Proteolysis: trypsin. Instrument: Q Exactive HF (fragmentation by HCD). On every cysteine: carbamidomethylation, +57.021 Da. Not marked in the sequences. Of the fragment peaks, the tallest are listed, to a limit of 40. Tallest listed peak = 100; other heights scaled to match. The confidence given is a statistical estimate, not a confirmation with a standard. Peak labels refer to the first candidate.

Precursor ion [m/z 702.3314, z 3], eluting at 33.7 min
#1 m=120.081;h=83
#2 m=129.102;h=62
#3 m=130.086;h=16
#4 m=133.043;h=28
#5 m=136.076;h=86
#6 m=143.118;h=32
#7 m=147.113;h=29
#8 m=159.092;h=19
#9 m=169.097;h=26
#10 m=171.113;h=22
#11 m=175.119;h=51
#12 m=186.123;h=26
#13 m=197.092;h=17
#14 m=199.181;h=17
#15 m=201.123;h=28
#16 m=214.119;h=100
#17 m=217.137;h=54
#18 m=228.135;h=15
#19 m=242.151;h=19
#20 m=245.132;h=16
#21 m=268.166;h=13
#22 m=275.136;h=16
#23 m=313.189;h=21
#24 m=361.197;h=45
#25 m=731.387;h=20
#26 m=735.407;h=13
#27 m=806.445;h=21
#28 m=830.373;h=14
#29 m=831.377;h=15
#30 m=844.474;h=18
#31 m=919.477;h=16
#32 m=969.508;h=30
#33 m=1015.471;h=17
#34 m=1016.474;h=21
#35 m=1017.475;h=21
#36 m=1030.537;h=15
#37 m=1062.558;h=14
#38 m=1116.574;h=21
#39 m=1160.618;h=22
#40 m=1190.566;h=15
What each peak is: 147.11 (y1+); 735.41 (y6+); 806.45 (y7+); 969.51 (y8+); 1116.57 (y9+); 214.12 (b2+); 313.19 (b3+); 129.10 (y1-H2O+); 130.09 (y1-NH3+); 197.09 (b2-NH3+); 186.12 (a2+); 217.14 (ML-CO internal); 245.13 (ML internal); 120.08 (imm(F)); 133.04 (imm(C(cam))); 136.08 (imm(Y))
Ranked matches:
  VNVMACENAFYATDMLKK: fairly high, 90%
Modifications: only the fixed ones; Monoisotopic mass: 2103.9792 Da; Precursor mass error: -3.2 ppm; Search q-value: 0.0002; Order taken from the database: V1-N2, M4-A9, T13-K17